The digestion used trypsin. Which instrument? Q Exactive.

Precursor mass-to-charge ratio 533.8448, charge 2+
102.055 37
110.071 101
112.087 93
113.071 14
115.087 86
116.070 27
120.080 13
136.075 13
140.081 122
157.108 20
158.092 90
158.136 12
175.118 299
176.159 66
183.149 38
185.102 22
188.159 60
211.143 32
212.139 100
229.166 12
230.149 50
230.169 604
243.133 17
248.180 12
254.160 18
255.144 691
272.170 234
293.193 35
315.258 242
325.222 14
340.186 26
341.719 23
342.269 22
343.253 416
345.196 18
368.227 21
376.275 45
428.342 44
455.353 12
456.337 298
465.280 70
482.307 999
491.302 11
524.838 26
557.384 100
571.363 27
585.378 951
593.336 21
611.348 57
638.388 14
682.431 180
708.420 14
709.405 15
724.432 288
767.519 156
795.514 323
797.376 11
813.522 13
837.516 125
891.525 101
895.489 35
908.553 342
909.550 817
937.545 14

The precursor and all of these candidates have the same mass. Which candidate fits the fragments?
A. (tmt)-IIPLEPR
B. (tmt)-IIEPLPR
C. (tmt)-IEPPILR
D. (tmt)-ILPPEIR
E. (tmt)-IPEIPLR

B, (tmt)-IIEPLPR. A count of matched b and y ions gives 7 for A, 10 for B, 3 for C, 5 for D and 4 for E.

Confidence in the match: confident, 99%
Peaks accounted for: 102.06 (imm(E)); 112.09 (imm(R-NH3)); 157.11 (y1-H2O); 158.09 (y1-NH3); 175.12 (y1); 183.15 (int(PL-CO)); 211.14 (int(PL)); 230.17 (cleaved tag); 243.13 (int(IE)); 254.16 (y2-H2O); 255.14 (y2-NH3); 272.17 (y2); 315.26 (a1); 340.19 (int(IEP)); 343.25 (b1); 368.23 (y3-NH3); 428.34 (a2); 456.34 (b2); 465.28 (y4-NH3); 482.31 (y4); 524.84 (parent-H2O++); 557.38 (a3); 585.38 (b3); 593.34 (y5-H2O); 611.35 (y5); 682.43 (b4); 724.43 (y6); 767.52 (a5); 795.51 (b5)